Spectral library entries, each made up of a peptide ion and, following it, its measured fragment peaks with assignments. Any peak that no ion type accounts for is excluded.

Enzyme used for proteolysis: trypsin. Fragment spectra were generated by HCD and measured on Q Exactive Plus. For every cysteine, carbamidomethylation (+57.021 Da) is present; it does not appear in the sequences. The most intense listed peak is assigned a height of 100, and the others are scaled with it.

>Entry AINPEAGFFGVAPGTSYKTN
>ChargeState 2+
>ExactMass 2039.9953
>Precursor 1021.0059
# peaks
157.133|23 = a2,
185.128|21 = b2,
199.106|10 = internal PE-CO,
212.102|12 = internal NP,
217.081|6 = y2-NH3,
226.118|6 = internal APG,
227.101|18 = internal PE,
228.133|9 = internal IN,
256.128|9 = internal PGT,
292.165|8 = internal YK,
298.139|18 = internal PEA,
299.170|20 = b3,
341.145|11 = internal NPE,
343.159|6 = internal PGTS,
355.160|8 = internal PEAG,
362.201|16 = y3,
412.178|6 = internal NPEA,
508.243|9 = b5-NH3,
525.265|11 = b5,
612.294|11 = y5,
634.316|31 = internal PGTSYK,
649.297|7 = internal PEAGFF,
713.341|6 = y6,
783.370|6 = b8-NH3,
800.389|6 = b8,
849.400|15 = y8-H2O,
850.396|19 = y8-NH3,
867.416|100 = y8,
904.439|6 = b18++,
921.435|9 = y9-NH3,
938.452|41 = y9,
987.459|6 = b10-NH3,
1012.003|9 = prec-H2O++,
1037.518|8 = y10,
1094.543|20 = y11,
1103.555|7 = b11,
1241.608|21 = y12,
1388.672|8 = y13,
1428.671|7 = y14-NH3,
1445.695|20 = y14,
1516.728|11 = b16,
1725.799|5 = y17-NH3,
1742.826|11 = y17
ID confidence: 0.99

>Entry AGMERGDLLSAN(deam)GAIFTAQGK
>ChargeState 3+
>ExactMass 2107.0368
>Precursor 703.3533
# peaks
145.060|8 = internal GD-CO,
147.112|23 = y1,
157.133|20 = internal AI-CO,
159.075|16 = internal SA,
173.055|7 = internal GD,
173.092|7 = internal TA,
173.128|12 = internal LS-CO,
183.112|8 = internal LS-H2O,
185.128|15 = internal AI,
186.122|7 = y2-H2O,
187.071|7 = internal AN(deam),
187.107|6 = y2-NH3,
201.123|17 = internal LS,
204.133|21 = y2,
229.117|6 = internal DL,
244.092|26 = internal AN(deam)G,
249.122|7 = internal FT,
314.179|8 = y3-H2O,
315.129|6 = internal AN(deam)GA,
315.166|13 = y3-NH3,
332.192|16 = y3,
357.176|9 = internal N(deam)GAI,
403.230|23 = y4,
448.217|6 = internal FTAQ,
504.277|40 = y5,
506.746|6 = b10-H2O++,
515.752|6 = b10++,
633.333|9 = y6-H2O,
651.344|100 = y6,
717.294|54 = b7,
764.427|41 = y7,
802.384|5 = a8,
830.378|80 = b8,
892.487|21 = y9,
915.466|22 = a9,
943.462|53 = b9,
989.500|9 = y10-H2O,
990.488|9 = y19++,
1002.502|10 = a10,
1007.512|58 = y10,
1012.484|25 = b10-H2O,
1030.494|23 = b10,
1073.538|14 = a11,
1078.544|17 = y11,
1101.532|18 = b11,
1147.575|7 = y12-H2O,
1165.579|18 = y12,
1216.565|6 = b12,
1273.587|6 = b13,
1316.621|7 = a14,
1326.606|6 = b14-H2O,
1344.622|11 = b14
ID confidence: 0.99

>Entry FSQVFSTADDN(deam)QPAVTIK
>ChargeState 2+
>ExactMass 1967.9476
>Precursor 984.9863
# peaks
147.112|47 = y1,
169.096|8 = internal PA,
171.112|13 = internal AV,
173.091|7 = internal TA,
173.127|7 = internal VT-CO,
183.111|7 = internal VT-H2O,
187.070|10 = internal AD,
187.143|11 = internal TI-CO,
200.138|17 = internal QV-CO,
201.123|17 = internal VT,
215.137|16 = internal TI,
216.097|27 = internal SQ,
217.097|14 = b2-H2O,
226.117|13 = internal QP,
228.133|13 = internal QV,
235.107|27 = b2,
247.144|19 = internal VF,
260.195|21 = y2,
268.165|11 = internal PAV,
297.155|16 = internal QPA,
315.164|35 = internal SQV,
345.154|58 = b3-H2O,
361.243|53 = y3,
363.164|75 = b3,
369.212|9 = internal PAVT,
434.240|25 = a4,
444.222|19 = b4-H2O,
445.214|11 = b4-NH3,
460.312|13 = y4,
462.233|51 = b4,
609.298|12 = b5,
628.399|100 = y6,
738.446|13 = y7-H2O,
739.434|40 = y7-NH3,
756.462|35 = y7,
871.490|33 = y8,
1101.533|81 = y10,
1172.578|44 = y11,
1273.626|35 = y12,
1343.638|13 = y13-NH3,
1360.646|50 = y13,
1507.713|45 = y14,
1508.715|47 = y14 iso1
ID confidence: 0.99